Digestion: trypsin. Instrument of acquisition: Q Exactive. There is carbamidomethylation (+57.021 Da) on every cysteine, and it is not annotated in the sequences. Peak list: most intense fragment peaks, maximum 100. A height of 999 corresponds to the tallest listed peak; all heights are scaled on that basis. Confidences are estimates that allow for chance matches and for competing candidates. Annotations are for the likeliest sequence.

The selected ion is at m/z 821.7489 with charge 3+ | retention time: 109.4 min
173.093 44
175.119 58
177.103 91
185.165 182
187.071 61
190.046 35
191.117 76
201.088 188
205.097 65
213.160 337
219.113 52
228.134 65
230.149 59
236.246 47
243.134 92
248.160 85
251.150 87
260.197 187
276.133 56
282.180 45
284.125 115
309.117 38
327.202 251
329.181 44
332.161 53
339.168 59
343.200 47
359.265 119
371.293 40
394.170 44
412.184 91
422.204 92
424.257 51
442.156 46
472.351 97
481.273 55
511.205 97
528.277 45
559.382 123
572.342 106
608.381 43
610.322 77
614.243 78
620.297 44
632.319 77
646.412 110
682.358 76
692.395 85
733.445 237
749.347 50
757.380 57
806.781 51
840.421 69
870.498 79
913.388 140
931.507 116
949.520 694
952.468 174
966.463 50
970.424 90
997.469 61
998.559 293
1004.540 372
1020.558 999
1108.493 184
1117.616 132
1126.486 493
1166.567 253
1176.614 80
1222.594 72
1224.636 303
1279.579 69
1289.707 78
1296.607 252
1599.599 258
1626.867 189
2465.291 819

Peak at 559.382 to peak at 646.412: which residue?
The match is serine (S): gap 87.030, residue mass 87.032.

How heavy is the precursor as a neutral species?
With 1.00728 as the proton mass, (m/z − 1.00728) × 3 = 2462.225 Da.

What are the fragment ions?
260.197  y2 +LK
359.265  y3 +V
472.351  y4 +L
559.382  y5 +S
646.412  y6 +S
733.445  y7 +S
949.520  y9 +ES
1020.558  y10 +A
1224.636  y12 +GF
213.160  b2 +VI
327.202  b3 +N
424.257  b4 +P
481.273  b5 +G
610.322  b6 +E
997.469  b10
1126.486  b11 +E
1296.607  b13 +LG
931.507  y9-H2O
1108.493  b11-H2O
1279.579  b13-NH3
185.165  a2
173.093  int. AE-CO
177.103  int. GF-CO
187.071  int. GE
191.117  int. FA-CO
201.088  int. AE
205.097  int. GF
219.113  int. FA
228.134  int. IN
243.134  int. EL
276.133  int. GFA
284.125  int. PGE
412.184  int. PGEQ
614.243  int. PGEQSD

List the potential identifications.
VINPGEQSDGELGFAESSSSLVLK (very high)

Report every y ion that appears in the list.
y2, y3, y4, y5, y6, y7, y9, y10 and y12.

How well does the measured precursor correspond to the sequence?
The error is +2.9 ppm relative to the theoretical m/z of 821.7465.